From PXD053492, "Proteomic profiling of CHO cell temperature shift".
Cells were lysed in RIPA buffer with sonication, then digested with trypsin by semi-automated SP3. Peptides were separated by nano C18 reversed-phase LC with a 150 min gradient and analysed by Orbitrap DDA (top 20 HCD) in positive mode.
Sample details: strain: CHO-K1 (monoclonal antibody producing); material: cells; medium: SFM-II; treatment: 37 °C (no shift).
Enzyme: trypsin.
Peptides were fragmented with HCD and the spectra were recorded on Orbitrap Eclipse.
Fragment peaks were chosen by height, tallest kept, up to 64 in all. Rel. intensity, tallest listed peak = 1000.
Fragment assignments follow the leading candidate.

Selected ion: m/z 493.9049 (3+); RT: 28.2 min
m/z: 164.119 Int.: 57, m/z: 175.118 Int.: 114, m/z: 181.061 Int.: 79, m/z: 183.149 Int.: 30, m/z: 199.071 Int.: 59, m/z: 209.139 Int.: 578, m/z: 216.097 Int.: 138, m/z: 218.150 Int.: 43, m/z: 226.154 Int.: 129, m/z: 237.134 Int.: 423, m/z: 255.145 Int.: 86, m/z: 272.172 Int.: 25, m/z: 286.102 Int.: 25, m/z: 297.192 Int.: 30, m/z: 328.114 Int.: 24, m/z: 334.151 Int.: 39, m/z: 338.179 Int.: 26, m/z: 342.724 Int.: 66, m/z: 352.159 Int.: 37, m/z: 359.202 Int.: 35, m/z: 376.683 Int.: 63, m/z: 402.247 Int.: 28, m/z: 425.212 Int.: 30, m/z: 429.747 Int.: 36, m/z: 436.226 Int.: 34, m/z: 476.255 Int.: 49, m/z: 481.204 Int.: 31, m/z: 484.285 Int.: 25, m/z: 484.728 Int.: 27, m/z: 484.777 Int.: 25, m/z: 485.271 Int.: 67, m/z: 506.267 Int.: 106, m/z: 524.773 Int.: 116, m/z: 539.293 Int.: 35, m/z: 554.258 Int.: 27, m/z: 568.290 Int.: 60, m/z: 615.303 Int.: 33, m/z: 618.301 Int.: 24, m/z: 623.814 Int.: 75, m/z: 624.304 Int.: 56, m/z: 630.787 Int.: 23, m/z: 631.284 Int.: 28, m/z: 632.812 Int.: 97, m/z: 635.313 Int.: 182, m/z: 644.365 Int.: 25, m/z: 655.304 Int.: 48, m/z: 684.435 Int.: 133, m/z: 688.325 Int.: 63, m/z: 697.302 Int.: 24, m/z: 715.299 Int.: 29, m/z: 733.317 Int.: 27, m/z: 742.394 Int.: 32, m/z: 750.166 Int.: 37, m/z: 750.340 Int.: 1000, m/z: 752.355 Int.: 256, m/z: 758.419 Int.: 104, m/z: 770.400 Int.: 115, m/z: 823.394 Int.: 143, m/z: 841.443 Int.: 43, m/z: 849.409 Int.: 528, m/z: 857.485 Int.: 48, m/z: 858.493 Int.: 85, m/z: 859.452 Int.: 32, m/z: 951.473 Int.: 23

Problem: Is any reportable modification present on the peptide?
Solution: No, there is none to report.

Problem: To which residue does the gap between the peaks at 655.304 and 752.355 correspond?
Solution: Difference 97.051, in line with proline (P) (residue mass 97.053).

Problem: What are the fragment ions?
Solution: 175.118 y1; 338.179 y2; 425.212 y3; 554.258 y4; 655.304 y5; 752.355 y6; 376.683 y6²⁺; 823.394 y7; 524.773 y9²⁺; 568.290 y10²⁺; 632.812 y11²⁺; 216.097 b2; 624.304 y11-NH3²⁺; 688.325 y12-NH3²⁺; 199.071 b2-NH3; 328.114 b3-NH3; 297.192 internal PKA

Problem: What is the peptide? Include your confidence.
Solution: SQESPKAPTESYR
Assignment confidence: very strong
Probably mixed in: HVDEFSPR [z=2] - 237.134 b2; 272.172 y2; 352.159 b3; 359.202 y3; 481.204 b4; 635.313 y5; 715.299 b6; 750.340 y6; 849.409 y7